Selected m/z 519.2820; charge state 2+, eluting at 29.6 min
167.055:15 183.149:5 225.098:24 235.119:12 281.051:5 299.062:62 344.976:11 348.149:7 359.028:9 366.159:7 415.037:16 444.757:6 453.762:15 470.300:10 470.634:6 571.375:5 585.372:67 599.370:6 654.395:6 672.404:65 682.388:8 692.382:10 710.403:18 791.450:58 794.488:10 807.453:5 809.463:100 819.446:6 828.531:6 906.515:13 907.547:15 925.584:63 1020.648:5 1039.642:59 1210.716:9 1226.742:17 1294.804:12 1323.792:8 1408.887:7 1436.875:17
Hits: {"MPHSPTLRV": "99%"}
Elemental formula: C45H76N14O12S
Mass error: +0.6 ppm
Matched intensity: 47%
Bonds covered: 4 of 8
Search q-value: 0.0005
From protein: BCL-6 corepressor (BCOR, Q6W2J9)
Position in protein: 1124-1132
Organism: Homo sapiens
Neutral mass: 1036.549 Da
Residues whose order the peaks leave open: P5-V9
Peak annotations: 225.098 = HS internal; 235.119 = PH internal; 348.149 = b3-H2O; 366.159 = b3; 444.757 = y8-H2O^2; 453.762 = y8^2; 585.372 = y5; 654.395 = y6-H2O; 672.404 = y6; 791.450 = y7-H2O; 809.463 = y7; 906.515 = y8

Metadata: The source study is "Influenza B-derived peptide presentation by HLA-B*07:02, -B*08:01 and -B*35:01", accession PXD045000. Material from Homo sapiens was analysed. The sample: strain: C1R.B*07:02; material: B-lymphoblastoid cells; genotype: transfected with HLA-B*07:02; treatment: uninfected; extract: HLA class I peptides immunopurified with W6/32 antibody; fraction: pool 5. Proteolytic digestion was not part of the sample preparation. Recorded on Q Exactive.